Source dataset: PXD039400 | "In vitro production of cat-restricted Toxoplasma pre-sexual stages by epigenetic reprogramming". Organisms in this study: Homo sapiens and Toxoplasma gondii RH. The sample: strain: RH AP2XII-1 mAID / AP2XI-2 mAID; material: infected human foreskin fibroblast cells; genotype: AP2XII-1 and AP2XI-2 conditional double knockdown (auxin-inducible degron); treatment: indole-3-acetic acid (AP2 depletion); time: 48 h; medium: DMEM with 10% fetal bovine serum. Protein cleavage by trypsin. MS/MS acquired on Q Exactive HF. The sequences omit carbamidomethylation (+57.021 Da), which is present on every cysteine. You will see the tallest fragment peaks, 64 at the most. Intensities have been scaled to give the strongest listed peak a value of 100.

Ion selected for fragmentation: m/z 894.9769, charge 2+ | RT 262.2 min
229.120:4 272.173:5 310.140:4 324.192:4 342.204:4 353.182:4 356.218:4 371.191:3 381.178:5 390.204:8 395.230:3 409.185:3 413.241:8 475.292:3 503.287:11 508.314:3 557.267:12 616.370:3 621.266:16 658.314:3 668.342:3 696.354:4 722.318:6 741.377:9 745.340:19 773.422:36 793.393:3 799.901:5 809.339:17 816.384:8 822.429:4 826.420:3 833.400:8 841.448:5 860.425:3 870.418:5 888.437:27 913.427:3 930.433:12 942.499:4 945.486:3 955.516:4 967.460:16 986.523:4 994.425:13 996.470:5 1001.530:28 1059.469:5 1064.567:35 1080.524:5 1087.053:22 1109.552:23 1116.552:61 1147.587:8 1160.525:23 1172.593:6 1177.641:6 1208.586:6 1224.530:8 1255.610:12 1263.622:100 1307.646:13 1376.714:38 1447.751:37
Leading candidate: EVIALFDLDGTLTEPR
Match probability: 0.99
Modified residues: none
Theoretical neutral mass: 1787.9305 Da
Mass error: +4.9 ppm
Bonds covered: 9 of 15
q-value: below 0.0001
Observed mass: 1787.939 Da
Order not shown by the fragments: E1-V2, G10-E14, P15-R16
Ions assigned: 1263.622 = y11, 1116.552 = y10, 1376.714 = y12, 1447.751 = y13, 773.422 = y7, 1001.530 = y9, 888.437 = y8, 413.241 = b4, 272.173 = y2, 324.192 = b3-H2O, 229.120 = b2, 342.204 = b3, 508.314 = b5-H2O, 395.230 = b4-H2O
Probably co-isolated: ILEFLPTATLQEVTENASTPDSM[Oxidation]R/3 at m/z 893.78, with 356.218 = b3, 409.185 = y3, 503.287 = b4, 616.370 = b5, 621.266 = y5, 722.318 = y6, 994.425 = y9